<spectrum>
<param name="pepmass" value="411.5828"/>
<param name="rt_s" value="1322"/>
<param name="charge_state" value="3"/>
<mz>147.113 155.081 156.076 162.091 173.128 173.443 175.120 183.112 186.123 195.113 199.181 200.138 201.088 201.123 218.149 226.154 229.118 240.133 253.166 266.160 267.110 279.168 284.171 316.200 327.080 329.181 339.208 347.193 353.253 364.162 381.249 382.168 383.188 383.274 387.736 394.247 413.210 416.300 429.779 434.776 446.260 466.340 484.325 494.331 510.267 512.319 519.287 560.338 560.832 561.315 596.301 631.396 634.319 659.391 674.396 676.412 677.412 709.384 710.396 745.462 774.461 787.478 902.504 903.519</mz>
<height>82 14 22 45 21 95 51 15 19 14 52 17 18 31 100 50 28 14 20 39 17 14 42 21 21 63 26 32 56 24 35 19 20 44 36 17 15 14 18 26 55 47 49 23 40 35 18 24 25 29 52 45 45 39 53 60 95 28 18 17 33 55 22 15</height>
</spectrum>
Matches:
  LLREFKVEAK - 99%
Modified residues: none
Molecular formula: C57H97N15O15
Intensity explained: 36%
Bond coverage: 8 of 9
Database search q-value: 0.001
Source protein: Elongation factor G (fusA, Q18CF4)
Taxon: Clostridioides difficile
Residues whose order the peaks leave open: L2-R3
Peaks accounted for:
y1	147.11
y2	218.15
y3	347.19
y4	446.26
y9^2+	560.34
b3	383.27
b4	512.32
b5	659.39
b6	787.48
b6^2+	394.25
y2-H2O	200.14
y2-NH3	201.12
y3-H2O	329.18
y5-NH3^2+	279.17
b7-H2O^2+	434.78
a2	199.18
a4	484.33
a5	631.40
int. REFK	561.32

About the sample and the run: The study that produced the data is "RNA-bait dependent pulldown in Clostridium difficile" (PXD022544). Sample from Clostridioides difficile 630. Bait RNAs coupled to adaptor-biotin streptavidin Dynabeads M-270; lysate applied, washed, eluted with LDS sample buffer; LC-MS/MS on Orbitrap Fusion. Experimental condition: strain: 630; material: cell lysate; extract: RNA-bait pull-down eluate (streptavidin beads). The digest was prepared with trypsin. Fragment spectra were generated by HCD and measured on Orbitrap Fusion.